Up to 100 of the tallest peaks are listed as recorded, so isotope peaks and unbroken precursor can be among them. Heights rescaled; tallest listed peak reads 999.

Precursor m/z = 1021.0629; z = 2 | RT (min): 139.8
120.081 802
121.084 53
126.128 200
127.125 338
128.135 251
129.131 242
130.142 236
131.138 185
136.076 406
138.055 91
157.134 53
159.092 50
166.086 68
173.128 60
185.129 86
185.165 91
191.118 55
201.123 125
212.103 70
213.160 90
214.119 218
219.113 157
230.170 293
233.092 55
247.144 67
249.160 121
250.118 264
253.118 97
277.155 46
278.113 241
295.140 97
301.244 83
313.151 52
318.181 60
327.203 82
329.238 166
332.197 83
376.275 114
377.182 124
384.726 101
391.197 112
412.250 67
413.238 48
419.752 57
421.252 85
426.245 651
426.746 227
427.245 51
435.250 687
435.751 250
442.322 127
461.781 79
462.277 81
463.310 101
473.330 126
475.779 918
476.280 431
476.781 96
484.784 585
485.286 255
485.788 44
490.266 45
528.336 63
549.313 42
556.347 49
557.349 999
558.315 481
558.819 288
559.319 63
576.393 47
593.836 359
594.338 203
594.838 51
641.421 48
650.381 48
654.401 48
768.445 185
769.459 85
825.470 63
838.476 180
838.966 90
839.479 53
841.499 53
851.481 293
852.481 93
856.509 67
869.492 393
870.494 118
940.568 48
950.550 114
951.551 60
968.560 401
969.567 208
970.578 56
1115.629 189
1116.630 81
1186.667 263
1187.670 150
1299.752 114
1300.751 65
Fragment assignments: 166.086 is y1 +F, 253.118 is y2 +S, 329.238 is b1 +(tmt)-V, 442.322 is b2 +L, 557.349 is b3 +D, 654.401 is b4 +P, 768.445 is b5 +N, 869.492 is b6 +T, 968.560 is b7 +V, 1115.629 is b8 +F, 1186.667 is b9 +A, 1299.752 is b10 +L, 851.481 is b6-H2O, 950.550 is b7-H2O, 301.244 is a1, 841.499 is a6, 940.568 is a7, 295.140 is internal PNT-H2O, 313.151 is internal PNT, 318.181 is internal VFA, 327.203 is internal LVN, 332.197 is internal FAL, 377.182 is internal VNY, 391.197 is internal NYI, 490.266 is internal LVNY, 120.081 is immonium F, 136.076 is immonium Y, 230.170 is intact tag, 126.128 is reporter, 127.125 is reporter, 128.135 is reporter, 129.131 is reporter, 130.142 is reporter, 131.138 is reporter, 121.084 is immonium F isotope, 852.481 is b6-H2O isotope, 870.494 is b6 isotope, 951.551 is b7-H2O isotope, 969.567 is b7 isotope, 970.578 is b7 2nd isotope, 1116.630 is b8 isotope, 1187.670 is b9 isotope, 1300.751 is b10 isotope
ID: (tmt)-VLDPNTVFALVNYISF (confidence 99%)
Chemical formula: C95[13C]4H150N19[15N]O26 | Precursor error: -1.1 ppm | Backbone bonds with an ion: 12 of 15 | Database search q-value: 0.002 | Protein: Alpha-1-antiproteinase (SERPINA1, P34955) | Protein positions: 197-212 | Species: Bos taurus | Observed mass: 2040.111 Da | Specificity: one end was not made by the enzyme

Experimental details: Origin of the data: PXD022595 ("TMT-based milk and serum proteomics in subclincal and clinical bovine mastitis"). The sample under study is from Bos taurus. Sample conditions: material: serum. Protease for the digest: trypsin. Instrument | Q Exactive.